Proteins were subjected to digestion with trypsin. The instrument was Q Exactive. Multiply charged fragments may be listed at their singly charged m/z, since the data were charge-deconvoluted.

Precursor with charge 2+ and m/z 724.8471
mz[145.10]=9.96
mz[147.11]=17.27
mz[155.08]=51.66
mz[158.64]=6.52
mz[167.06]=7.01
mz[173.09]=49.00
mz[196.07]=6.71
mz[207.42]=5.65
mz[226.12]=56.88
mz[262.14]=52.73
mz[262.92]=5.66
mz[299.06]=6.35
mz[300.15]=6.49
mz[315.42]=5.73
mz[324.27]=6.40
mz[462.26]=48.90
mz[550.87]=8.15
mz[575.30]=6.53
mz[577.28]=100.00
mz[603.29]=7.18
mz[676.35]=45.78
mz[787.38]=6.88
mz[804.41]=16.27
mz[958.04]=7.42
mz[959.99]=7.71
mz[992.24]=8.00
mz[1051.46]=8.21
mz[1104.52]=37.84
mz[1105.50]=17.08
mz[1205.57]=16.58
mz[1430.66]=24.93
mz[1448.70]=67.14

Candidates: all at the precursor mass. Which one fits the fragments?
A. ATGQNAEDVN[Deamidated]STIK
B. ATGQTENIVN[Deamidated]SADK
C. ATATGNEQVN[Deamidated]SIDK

Answer: C
Matched b and y fragment ions: 2 for A, 3 for B and 10 for C.

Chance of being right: 0.99
Fragment ions: 145.10 (a2) | 147.11 (y1) | 155.08 (b2-H2O) | 173.09 (b2) | 226.12 (b3-H2O) | 262.14 (y2) | 462.26 (y4) | 577.28 (y5) | 603.29 (y11++) | 676.35 (y6) | 787.38 (y7-NH3) | 804.41 (y7) | 1104.52 (y10) | 1205.57 (y11)